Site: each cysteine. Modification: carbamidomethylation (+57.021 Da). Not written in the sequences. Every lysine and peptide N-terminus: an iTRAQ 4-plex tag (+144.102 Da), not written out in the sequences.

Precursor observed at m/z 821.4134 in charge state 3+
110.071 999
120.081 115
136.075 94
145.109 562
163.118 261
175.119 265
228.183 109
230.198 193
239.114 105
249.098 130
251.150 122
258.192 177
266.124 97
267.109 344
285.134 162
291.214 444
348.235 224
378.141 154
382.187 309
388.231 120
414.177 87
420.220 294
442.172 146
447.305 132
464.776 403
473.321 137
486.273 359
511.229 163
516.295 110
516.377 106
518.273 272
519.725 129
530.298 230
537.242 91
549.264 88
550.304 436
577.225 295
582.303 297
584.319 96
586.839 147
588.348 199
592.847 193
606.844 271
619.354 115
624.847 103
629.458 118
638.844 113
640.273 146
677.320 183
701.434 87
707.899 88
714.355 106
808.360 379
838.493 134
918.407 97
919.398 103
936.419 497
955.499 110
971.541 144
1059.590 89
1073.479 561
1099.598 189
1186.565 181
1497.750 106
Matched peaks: 110.071 -> immonium H, 145.109 -> whole tag, 175.119 -> y1, 230.198 -> a1, 258.192 -> b1, 420.220 -> y4, 518.273 -> b6(2+), 537.242 -> y9(2+), 549.264 -> y5, 582.303 -> b7(2+), 584.319 -> b4-64, 638.844 -> b8(2+), 677.320 -> y6, 714.355 -> y12(2+), 808.360 -> y7, 918.407 -> y8-18, 919.398 -> y8-17, 936.419 -> y8, 971.541 -> b6-64, 1073.479 -> y9, 1099.598 -> b7-64, 1186.565 -> y10
Proposed peptides: {"IM[+15.9949]QDKDQLIHQMQEGTSR": "high"}
PTMs: oxidation on M2; Precursor mass error: -4.6 ppm; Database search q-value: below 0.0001; From protein: Tektin-5 (Tekt5, G5E8A8); Residues: 123-140; Protein's organism: Mus musculus; Measured neutral mass: 2461.218 Da; Order not fixed by the main ion series: M2-D6, G15-S17

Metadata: The sample comes from Mus musculus. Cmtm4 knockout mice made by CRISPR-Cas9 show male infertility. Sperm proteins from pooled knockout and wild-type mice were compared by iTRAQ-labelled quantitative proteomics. Pooled sperm proteins reduced with DTT, alkylated with iodoacetamide, trypsin digested overnight, iTRAQ labelled; analysed on a Q Exactive. Sample conditions: material: sperm; itraq mix: Cmtm4 knockout and wild type. Proteolysis was carried out with trypsin. Recorded on Q Exactive.